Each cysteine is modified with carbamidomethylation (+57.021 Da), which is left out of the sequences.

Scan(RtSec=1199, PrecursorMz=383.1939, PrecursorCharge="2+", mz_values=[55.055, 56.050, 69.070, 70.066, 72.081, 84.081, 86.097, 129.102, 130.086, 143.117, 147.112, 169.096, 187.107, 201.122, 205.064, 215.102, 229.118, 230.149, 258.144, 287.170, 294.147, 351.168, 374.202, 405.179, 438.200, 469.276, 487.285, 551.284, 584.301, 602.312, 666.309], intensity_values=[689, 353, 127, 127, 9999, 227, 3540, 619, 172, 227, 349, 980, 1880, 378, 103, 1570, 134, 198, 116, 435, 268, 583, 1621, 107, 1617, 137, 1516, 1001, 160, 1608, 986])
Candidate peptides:
* VDISGM[Oxidation]K (99%)
Molecular formula: C31H56N8O12S
Monoisotopic mass: 764.3738 Da
Mass error: -0.8 ppm
Intensity explained: 91%
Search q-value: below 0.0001
Observed mass: 764.373 Da
Peak identities: 72.081: V immonium; 86.097: L/I immonium; 187.107: a2; 374.202: y4-CH4SO; 438.200: y4; 602.312: y6-CH4SO; 215.102: b2; 487.285: y5-CH4SO; 551.284: y5; 666.309: y6; 129.102: y1-H2O; 351.168: y3; 287.170: y3-CH4SO; 201.122: internal IS; 147.112: y1; 294.147: y2; 84.081: K-NH3 immonium; 230.149: y2-CH4SO; 130.086: y1-NH3; 229.118: internal DI; 258.144: internal ISG; 405.179: internal ISGM[Oxidation]; 205.064: internal GM[Oxidation]

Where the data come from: The biological material was derived from Sparus aurata. Recorded for this sample: material: skin mucus; treatment: hypoxia. Proteolysis was carried out with trypsin. Note that the instrument was Q Exactive.